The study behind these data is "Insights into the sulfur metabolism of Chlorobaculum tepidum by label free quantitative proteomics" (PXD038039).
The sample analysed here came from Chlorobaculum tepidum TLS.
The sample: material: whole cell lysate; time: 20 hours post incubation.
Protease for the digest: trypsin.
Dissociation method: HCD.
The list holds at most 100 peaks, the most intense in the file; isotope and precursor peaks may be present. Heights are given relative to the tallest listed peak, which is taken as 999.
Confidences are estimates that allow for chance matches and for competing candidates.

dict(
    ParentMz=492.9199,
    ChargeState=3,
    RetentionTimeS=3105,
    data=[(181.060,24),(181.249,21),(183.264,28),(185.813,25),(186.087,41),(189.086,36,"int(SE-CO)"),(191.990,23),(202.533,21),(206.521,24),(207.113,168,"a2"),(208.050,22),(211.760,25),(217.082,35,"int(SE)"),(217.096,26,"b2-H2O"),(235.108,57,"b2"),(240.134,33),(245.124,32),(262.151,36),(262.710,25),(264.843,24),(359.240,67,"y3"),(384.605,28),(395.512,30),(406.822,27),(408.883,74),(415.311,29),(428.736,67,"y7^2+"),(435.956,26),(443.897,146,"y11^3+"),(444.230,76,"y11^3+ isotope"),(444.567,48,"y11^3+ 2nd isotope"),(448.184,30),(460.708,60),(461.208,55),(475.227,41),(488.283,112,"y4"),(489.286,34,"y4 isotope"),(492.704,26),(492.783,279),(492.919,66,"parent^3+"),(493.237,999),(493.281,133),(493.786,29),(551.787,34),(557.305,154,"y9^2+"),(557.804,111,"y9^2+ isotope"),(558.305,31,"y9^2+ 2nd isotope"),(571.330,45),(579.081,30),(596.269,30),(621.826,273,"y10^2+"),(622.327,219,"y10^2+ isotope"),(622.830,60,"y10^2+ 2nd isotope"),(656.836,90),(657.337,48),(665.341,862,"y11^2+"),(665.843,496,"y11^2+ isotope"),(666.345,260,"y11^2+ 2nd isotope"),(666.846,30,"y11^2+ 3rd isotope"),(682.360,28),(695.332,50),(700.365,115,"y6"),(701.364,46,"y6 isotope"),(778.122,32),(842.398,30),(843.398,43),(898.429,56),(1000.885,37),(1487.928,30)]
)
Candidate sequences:
#1 FSEEKRPDEAIR (99%)
Modified residues: none | Elemental formula: C63H101N19O22 | Theoretical neutral mass: 1475.7369 Da | Error: +0.7 ppm | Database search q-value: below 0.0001 | Protein: Glycosyl transferase, group 1 family protein (CT0839, Q8KE51) | Position in protein: 184-195 | Taxon: Chlorobaculum tepidum | Neutral mass: 1475.738 Da